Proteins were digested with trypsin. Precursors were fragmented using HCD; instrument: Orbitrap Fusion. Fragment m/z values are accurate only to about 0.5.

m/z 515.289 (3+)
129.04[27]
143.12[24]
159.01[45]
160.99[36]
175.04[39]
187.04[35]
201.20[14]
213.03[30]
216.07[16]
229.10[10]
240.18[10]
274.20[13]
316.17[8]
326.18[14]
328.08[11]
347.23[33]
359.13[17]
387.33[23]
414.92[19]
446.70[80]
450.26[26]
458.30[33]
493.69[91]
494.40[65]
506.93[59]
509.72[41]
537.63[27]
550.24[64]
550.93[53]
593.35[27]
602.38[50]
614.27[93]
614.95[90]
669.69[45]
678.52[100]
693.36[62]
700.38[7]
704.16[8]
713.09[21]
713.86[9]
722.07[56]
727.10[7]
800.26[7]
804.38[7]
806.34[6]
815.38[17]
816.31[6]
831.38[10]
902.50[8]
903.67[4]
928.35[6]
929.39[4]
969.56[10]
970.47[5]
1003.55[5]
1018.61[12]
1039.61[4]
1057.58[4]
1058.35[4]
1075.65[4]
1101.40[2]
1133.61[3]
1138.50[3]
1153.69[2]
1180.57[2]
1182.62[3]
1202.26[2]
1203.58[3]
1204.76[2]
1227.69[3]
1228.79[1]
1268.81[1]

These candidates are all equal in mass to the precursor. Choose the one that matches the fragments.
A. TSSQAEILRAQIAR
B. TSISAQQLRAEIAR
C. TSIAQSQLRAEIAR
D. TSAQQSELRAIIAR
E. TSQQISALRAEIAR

Answer: E, TSQQISALRAEIAR.

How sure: 99%
Annotated peaks: [(175.04, "y1"), (359.13, "y3"), (414.92, "y7 2+"), (450.26, "y8 2+"), (550.24, "y10 2+"), (1227.69, "y11"), (614.27, "y11 2+"), (678.52, "y12 2+"), (722.07, "y13 2+"), (593.35, "b11 2+"), (229.10, "y2-NH3"), (969.56, "y9-NH3"), (713.09, "y13-H2O 2+"), (1039.61, "b10-NH3"), (160.99, "a2"), (493.69, "y9 2+ or b9 2+"), (970.47, "y9-NH3 iso1"), (1228.79, "y11 iso1")]